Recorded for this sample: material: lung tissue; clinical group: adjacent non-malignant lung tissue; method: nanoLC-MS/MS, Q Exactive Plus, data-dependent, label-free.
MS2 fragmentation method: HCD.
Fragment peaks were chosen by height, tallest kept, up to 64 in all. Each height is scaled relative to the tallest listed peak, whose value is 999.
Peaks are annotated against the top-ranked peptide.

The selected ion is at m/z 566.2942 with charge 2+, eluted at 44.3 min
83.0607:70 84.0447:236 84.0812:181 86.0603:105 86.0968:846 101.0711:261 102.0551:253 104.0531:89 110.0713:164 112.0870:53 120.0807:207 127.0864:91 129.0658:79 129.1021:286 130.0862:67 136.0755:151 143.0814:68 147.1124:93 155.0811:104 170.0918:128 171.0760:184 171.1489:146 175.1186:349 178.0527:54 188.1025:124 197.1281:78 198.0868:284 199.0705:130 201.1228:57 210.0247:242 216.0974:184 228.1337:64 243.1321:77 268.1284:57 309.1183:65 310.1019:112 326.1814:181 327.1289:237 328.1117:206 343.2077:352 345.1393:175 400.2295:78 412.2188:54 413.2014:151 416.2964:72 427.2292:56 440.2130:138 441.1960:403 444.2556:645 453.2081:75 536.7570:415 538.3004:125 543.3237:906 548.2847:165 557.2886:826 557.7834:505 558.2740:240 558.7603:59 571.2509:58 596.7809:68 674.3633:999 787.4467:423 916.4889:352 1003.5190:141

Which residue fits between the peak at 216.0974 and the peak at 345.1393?
With a residue mass of 129.0426, glutamate (E) matches the gap of 129.0419.

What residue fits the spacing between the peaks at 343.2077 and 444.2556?
gap=101.0479; residue=threonine (T); residue mass=101.0477

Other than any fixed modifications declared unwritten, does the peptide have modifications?
None.

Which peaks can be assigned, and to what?
84.0447,imm. E-18
86.0968,imm. L/I
101.0711,a(1)
102.0551,imm. E
104.0531,imm. M
112.0870,imm. R-17
175.1186,y(1)
188.1025,a(2)
198.0868,b(2)-18
199.0705,b(2)-17
201.1228,int VT
216.0974,b(2)
243.1321,int EL
326.1814,y(3)-17
327.1289,b(3)-18
328.1117,b(3)-17
343.2077,y(3)
345.1393,b(3)
427.2292,y(4)-17
440.2130,b(4)-18
441.1960,b(4)-17
444.2556,y(4)
543.3237,y(5)
557.2886,precursor-18^2
557.7834,precursor-17^2
571.2509,b(5)-18
674.3633,y(6)
787.4467,y(7)
916.4889,y(8)
1003.5190,y(9)

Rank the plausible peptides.
QSELMVTPAR
How sure: 0.99
Next best: n/a

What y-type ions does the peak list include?
y1, y3, y4, y5, y6, y7, y8 and y9.